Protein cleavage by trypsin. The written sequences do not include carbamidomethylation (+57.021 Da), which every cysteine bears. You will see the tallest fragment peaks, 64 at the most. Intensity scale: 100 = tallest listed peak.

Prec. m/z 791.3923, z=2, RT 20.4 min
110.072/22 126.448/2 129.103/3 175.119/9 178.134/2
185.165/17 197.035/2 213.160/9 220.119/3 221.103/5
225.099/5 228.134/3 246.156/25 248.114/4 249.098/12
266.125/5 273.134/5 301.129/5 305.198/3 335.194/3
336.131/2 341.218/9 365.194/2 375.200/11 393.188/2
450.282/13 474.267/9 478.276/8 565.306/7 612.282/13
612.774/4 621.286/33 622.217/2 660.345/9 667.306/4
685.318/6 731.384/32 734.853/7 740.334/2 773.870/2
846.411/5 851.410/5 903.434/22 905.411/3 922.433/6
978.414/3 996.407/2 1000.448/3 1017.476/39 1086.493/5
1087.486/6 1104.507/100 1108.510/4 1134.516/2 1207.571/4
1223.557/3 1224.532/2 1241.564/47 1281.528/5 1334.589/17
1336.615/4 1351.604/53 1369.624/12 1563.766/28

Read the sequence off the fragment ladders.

Converting the precursor at m/z 791.3923 (2+) to neutral mass gives 1580.770 Da.

We read the y series from the C-terminus, starting from water plus a proton (19.018):
y1 175.119: +156.101 = R
y2 246.156: +71.037 = A
y3 375.200: +129.044 = E
y4 474.267: +99.067 = V
y5 660.345: +186.078 = W
y6 731.384: +71.039 = A
y7 846.411: +115.027 = D
y8 903.434: +57.023 = G
y9 1017.476: +114.042 = N
y10 1104.507: +87.031 = S
y11 1241.564: +137.057 = H
y12 1369.624: +128.060 = Q
From the last y ion to the whole peptide (MH+): 212.15 = possibly L/I + V (order not shown)

b series from the N-terminal end, starting value H+ (1.007):
b2 213.160: +212.153 = possibly L/I + V (order not shown)
b3 341.218: +128.058 = Q
b4 478.276: +137.058 = H
b5 565.306: +87.030 = S
b(n) 922.433: +357.127 = a stretch of undetermined residues
b(n) 1108.510: +186.077 = W
b(n) 1336.615: +228.105 = possibly D + L/I, or E + V, or M + P, or N + N (order not shown)
What is left from the last b ion to MH+ less water: 227.15 = possibly A + R, or K + V (order not shown)

Partial sequence: [212.153 Da]QHSNGDAWVEAR.

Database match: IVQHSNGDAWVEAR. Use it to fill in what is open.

IV weighs 212.152, for the gap of 212.153.
The peptide's calculated mass is 1580.770 Da.

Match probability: 99%
Peaks accounted for: 110.072: imm H | 175.119: y1 | 185.165: a2 | 213.160: b2 | 225.099: internal-HS | 228.134: internal-VQ | 246.156: y2 | 266.125: internal-QH | 341.218: b3 | 365.194: internal-VQH | 375.200: y3 | 450.282: a4 | 474.267: y4 | 478.276: b4 | 565.306: b5 | 612.282: y11-H2O++ | 612.774: y11-NH3++ | 621.286: y11++ | 660.345: y5 | 685.318: y12++ | 731.384: y6 | 734.853: y13++ | 846.411: y7 | 903.434: y8 | 905.411: b9-NH3 | 922.433: b9 | 1000.448: y9-NH3 | 1017.476: y9 | 1086.493: y10-H2O | 1087.486: y10-NH3 | 1104.507: y10 | 1108.510: b10 | 1223.557: y11-H2O | 1224.532: y11-NH3 | 1241.564: y11 | 1336.615: b12 | 1351.604: y12-H2O | 1369.624: y12